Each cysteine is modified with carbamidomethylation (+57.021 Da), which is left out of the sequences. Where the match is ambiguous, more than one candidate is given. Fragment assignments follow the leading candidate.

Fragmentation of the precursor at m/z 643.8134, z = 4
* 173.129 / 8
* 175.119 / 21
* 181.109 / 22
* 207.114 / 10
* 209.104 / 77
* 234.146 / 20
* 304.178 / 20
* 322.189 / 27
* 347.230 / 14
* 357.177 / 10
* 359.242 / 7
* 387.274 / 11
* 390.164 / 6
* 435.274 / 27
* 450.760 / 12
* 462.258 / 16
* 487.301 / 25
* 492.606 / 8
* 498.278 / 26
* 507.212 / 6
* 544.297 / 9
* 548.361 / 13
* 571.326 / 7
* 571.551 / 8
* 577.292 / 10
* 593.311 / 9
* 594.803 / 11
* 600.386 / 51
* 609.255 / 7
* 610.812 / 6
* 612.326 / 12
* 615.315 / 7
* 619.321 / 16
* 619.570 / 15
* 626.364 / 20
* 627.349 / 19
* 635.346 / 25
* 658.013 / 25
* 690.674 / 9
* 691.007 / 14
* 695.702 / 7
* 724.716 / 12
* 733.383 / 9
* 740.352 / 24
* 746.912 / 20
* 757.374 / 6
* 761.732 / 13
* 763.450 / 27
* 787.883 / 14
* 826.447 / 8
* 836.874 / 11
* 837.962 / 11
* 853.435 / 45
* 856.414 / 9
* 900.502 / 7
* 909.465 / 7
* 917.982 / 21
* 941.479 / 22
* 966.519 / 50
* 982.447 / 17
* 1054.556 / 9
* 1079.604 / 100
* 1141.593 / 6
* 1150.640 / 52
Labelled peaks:
y1 175.119
y3 359.242
y4 487.301
y5 600.386
y6 763.450
y7 900.502
y7²⁺ 450.760
y12²⁺ 746.912
y12³⁺ 498.278
y16³⁺ 690.674
y18³⁺ 757.374
b4 390.164
b14²⁺ 836.874
y14-H3PO4²⁺ 837.962
y15-H3PO4²⁺ 917.982
b9-H3PO4 982.447
b14-H3PO4²⁺ 787.883
b15-H3PO4²⁺ 856.414
p-H3PO4⁴⁺ 619.321
p-H3PO4⁴⁺ 13C 619.570
y16³⁺ 13C 691.007
Candidates:
- SSQSLHCLS[Phospho]PRQPNHYLQALR, probability 0.99
PTMs: phosphorylation on S9; Formula: C106H171N36O35PS; Theoretical neutral mass: 2571.2166 Da; Error: +3.1 ppm; Explained intensity: 29%; Backbone bonds with an ion: 10 of 20; Protein: Copine-6 (Cpne6, Q9Z140); Location: 322-342; Protein's organism: Mus musculus; Order not shown by the fragments: S1-Q3, H6-S9, P10-N14, A19-L20
Probable co-eluting peptide: HALIIYDDLSK/2 at m/z 644.35, with b2 209.104, y2 234.146, b3 322.189, y3 347.230, b4 435.274, y4 462.258, b5 548.361, y6 740.352, b7 826.447, y7 853.435, b8 941.479, y8 966.519, b9 1054.556, y9 1079.604, b10 1141.593, y10 1150.640

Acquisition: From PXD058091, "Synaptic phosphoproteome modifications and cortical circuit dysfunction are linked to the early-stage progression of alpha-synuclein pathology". Species of origin: Mus musculus. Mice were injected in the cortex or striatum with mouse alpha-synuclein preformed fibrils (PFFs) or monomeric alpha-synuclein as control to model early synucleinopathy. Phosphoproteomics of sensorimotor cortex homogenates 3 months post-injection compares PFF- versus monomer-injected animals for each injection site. Conditions of this sample: strain: C57; material: sensorimotor cortex homogenate; treatment: monomeric alpha-synuclein (control); time: 3 months post-injection; extract: phosphopeptide enrichment (PolyMAC). Peptides were generated by digestion with trypsin. Data were collected with HCD fragmentation on Orbitrap Fusion Lumos.